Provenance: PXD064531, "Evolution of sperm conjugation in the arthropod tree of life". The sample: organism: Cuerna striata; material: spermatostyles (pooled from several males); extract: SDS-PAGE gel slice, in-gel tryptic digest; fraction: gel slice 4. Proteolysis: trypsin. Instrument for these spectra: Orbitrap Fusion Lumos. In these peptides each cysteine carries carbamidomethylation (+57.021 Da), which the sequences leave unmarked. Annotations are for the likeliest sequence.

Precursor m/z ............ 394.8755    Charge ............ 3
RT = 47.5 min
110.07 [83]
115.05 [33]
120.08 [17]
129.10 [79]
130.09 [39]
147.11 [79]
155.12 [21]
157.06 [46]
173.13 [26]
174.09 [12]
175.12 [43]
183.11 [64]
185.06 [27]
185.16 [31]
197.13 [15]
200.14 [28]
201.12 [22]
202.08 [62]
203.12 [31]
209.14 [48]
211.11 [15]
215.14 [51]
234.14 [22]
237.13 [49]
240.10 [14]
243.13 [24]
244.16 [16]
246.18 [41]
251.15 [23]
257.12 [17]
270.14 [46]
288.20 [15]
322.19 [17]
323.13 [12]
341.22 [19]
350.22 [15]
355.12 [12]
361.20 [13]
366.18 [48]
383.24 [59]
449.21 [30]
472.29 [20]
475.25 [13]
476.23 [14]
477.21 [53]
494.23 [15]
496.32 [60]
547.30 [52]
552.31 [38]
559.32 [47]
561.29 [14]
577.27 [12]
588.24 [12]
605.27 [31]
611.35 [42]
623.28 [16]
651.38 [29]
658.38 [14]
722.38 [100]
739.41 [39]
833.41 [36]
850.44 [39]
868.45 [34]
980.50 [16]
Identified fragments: y6-NH3 = 722.38, y1 = 147.11, y1-H2O = 129.10, b2 = 202.08, y4 = 496.32, y3 = 383.24, int DLH = 366.18, y5 = 611.35, y2 = 246.18, y7-H2O = 850.44, y6 = 739.41, y1-NH3 = 130.09, y7 = 868.45, b2-NH3 = 185.06, int QDLH = 494.23, int LHV = 350.22, y6-H2O²⁺ = 361.20, a2 = 174.09
Call: SNLEQDLHVK (confident, 99%)
PTMs: none
Molecular formula: C50H83N15O18
Monoisotopic mass: 1181.6041 Da
Precursor error: +0.5 ppm
Matched intensity: 38%
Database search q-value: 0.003
Protein: Tektin (g.23911, A0A1B6GN08)
Position in protein: 469-478
Neutral mass: 1181.605 Da
Stretches of unproven order: S1-N2